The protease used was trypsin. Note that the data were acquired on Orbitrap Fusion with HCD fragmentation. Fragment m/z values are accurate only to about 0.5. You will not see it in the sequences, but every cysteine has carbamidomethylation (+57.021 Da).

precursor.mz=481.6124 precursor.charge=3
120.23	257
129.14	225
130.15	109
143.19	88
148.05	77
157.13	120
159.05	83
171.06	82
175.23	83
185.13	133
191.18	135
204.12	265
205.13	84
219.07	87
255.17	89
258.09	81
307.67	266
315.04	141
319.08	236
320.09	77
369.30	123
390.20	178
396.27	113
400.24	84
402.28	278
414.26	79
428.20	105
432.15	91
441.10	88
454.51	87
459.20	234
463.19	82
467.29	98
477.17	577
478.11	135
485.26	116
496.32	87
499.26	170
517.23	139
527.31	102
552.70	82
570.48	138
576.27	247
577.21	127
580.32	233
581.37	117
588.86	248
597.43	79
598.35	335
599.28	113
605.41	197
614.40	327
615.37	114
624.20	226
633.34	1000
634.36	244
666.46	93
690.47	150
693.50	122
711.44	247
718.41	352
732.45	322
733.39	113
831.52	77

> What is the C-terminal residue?
K, that is, lysine.

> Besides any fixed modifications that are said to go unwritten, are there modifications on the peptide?
Modifications to report: none.

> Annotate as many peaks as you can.
129.14 = y1-H2O, 171.06 = b2, 204.12 = y2, 258.09 = b3, 319.08 = y3, 390.20 = y4, 400.24 = a5, 414.26 = y9-H2O++, 428.20 = b5, 459.20 = y5-H2O or y10++, 477.17 = y5, 478.11 = y5 isotope, 527.31 = b6 or b12++, 576.27 = y6, 580.32 = b7-H2O, 581.37 = b7-H2O isotope, 598.35 = b7, 599.28 = b7 isotope, 633.34 = y7, 634.36 = y7 isotope, 711.44 = b8, 732.45 = y8, 733.39 = y8 isotope

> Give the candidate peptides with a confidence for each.
- LGSGIVALVGVSADGK (confidence 0.99)